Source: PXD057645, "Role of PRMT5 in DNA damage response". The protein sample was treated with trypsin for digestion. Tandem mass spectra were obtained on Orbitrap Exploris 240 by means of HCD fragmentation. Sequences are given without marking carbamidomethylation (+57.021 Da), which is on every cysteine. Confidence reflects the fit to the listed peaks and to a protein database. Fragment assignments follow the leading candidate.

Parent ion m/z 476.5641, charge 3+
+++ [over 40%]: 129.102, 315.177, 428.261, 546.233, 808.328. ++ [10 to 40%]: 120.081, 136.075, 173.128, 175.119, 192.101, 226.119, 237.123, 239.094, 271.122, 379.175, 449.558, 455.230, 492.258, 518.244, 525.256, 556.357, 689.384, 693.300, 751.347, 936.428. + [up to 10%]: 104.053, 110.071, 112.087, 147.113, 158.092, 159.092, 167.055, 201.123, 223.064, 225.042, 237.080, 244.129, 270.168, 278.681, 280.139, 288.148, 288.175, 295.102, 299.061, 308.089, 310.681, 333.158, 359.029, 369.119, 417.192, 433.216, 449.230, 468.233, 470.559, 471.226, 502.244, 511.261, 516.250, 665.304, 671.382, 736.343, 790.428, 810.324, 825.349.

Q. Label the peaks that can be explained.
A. 175.119 y1 +R, 379.175 y3 +GM[Oxidation], 492.258 y4 +I, 310.681 y5^2 +K, 288.148 b2 +MR, 417.192 b3 +E, 546.233 b4 +E, 693.300 b5 +F, 808.328 b6 +D, 936.428 b7 +K, 525.256 b8^2 +I, 158.092 y1-17, 315.177 y3-64, 428.261 y4-64, 556.357 y5-64, 278.681 y5-64^2, 671.382 y6-64, 433.216 y7-17^2, 271.122 b2-17, 516.250 b8-18^2, 665.304 a5, 455.230 p-64^3, 470.559 p-18^3, 104.053 Imm-M, 112.087 Imm-R-17, 120.081 Imm-F

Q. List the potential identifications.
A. MREEFDKIGM[Oxidation]R
Match confidence: 0.99